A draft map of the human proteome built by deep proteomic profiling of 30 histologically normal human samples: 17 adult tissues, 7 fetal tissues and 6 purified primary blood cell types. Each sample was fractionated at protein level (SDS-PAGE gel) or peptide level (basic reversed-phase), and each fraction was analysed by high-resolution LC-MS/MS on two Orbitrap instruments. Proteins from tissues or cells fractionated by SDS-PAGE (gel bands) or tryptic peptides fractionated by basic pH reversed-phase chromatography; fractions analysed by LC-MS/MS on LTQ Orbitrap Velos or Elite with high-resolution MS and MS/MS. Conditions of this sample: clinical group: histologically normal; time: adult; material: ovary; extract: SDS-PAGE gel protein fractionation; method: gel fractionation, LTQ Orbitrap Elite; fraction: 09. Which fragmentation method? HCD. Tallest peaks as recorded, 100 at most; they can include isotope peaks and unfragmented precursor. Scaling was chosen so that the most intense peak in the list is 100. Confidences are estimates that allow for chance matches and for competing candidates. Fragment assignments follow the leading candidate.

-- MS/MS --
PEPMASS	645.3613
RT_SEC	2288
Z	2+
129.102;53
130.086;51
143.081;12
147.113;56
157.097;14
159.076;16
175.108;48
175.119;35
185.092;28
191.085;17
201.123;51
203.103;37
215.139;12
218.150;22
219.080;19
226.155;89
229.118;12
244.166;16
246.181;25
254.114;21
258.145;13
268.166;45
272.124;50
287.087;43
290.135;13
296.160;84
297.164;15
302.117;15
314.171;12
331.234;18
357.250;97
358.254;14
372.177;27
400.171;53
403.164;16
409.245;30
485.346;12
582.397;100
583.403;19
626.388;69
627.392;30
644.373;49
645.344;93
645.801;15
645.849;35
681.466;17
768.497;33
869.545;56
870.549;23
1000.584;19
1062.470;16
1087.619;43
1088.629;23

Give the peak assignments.
582.397 (y5); 357.250 (y3); 226.155 (PK internal); 147.113 (y1); 869.545 (y8); 129.102 (y1-H2O); 130.086 (y1-NH3); 272.124 (b3-H2O); 175.108 (a2); 1087.619 (y10); 203.103 (b2); 768.497 (y7); 185.092 (b2-H2O); 870.549 (y8 iso1); 1088.629 (y10 iso1); 583.403 (y5 iso1); 1000.584 (y9); 219.080 (SM internal); 681.466 (y6); 191.085 (SM-CO internal); 403.164 (b4-H2O); 358.254 (y3 iso1); 290.135 (b3); 485.346 (y4)

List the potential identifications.
TTSMTSVPKPLK
Confidence in the match: 99%

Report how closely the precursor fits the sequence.
Referenced to the computed m/z of 645.3603, the error is +1.5 ppm.